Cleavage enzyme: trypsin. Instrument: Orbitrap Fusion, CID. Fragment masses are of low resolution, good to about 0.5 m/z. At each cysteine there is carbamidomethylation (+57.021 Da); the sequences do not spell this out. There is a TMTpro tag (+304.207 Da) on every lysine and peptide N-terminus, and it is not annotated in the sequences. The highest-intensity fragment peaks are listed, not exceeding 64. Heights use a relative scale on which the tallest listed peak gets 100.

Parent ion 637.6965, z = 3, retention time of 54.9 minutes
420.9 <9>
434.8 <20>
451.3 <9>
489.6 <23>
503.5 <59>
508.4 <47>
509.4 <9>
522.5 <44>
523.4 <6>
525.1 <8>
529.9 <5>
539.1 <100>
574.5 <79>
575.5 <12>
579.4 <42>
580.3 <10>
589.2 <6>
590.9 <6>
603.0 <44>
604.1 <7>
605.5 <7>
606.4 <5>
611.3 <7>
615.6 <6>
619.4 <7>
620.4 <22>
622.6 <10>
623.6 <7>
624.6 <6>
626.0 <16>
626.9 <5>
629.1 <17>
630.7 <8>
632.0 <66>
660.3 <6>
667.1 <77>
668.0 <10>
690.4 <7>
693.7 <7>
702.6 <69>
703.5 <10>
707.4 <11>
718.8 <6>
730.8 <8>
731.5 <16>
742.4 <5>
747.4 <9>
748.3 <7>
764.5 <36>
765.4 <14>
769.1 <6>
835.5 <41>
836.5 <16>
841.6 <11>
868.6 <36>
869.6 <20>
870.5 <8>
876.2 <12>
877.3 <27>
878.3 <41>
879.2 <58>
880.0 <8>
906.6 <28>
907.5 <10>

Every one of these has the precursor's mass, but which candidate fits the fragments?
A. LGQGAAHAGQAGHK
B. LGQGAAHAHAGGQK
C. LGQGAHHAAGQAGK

LGQGAHHAAGQAGK, labeled C.

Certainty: 99%
Labelled peaks: b6++ 434.8; y1+ 451.3; b7++ 503.5; y2+ 508.4; y2+ iso1 509.4; y8++ 522.5; b8++ 539.1; b9++ 574.5; y3+ 579.4; y3+ iso1 580.3; y9++ 590.9; b10++ 603.0; prec-H2O+++ 632.0; b11++ 667.1; y4-NH3+ 690.4; b12++ 702.6; y4+ 707.4; y12++ 718.8; b5+ 731.5; y13++ 747.4; y5+ 764.5; y5+ iso1 765.4; y6+ 835.5; y6+ iso1 836.5; b6+ 868.6; b6+ iso1 869.6; y7+ 906.6; y7+ iso1 907.5